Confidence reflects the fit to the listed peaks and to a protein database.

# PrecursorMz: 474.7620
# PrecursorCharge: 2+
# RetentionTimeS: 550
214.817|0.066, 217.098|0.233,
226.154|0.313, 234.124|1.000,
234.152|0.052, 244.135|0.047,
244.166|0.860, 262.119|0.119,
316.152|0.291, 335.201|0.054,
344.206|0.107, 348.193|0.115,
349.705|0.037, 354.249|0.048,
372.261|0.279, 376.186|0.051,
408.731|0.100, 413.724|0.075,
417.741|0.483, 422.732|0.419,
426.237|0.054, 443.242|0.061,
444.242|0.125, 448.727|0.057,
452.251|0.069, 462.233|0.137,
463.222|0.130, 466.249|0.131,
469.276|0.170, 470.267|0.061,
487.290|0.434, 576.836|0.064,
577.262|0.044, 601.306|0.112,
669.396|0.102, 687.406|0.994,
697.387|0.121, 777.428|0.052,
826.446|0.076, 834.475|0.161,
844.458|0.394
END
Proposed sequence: NFK[Lactyl]DKPK (75%); else another sequence or form (25%)
Neutral mass: 947.509 Da
Annotated peaks:
mz,ion
234.124,a2
687.406,y5
244.166,y2
417.741,y6++
487.290,y4
226.154,y2-H2O
316.152,int(K[Lactyl]D)
372.261,y3
469.276,y4-H2O
834.475,y6
462.233,b3
466.249,prec-NH3++
463.222,int(FK[Lactyl]D)
262.119,b2
348.193,int(FK[Lactyl])
344.206,y5++
669.396,y5-H2O
408.731,y6-H2O++
470.267,y4-NH3
335.201,y5-H2O++
354.249,y3-H2O
577.262,b4

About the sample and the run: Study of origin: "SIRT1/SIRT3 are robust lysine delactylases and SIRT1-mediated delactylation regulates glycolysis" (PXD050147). The sample was prepared from Homo sapiens. Sample conditions: strain: HepG2; material: cells; health: hepatoblastoma; genotype: SIRT1 knockout; extract: lysine lactylation peptide enrichment (pan anti-Kla). Digestion enzyme: trypsin. Mass spectrometer: Q Exactive HF. Fragmentation method: HCD.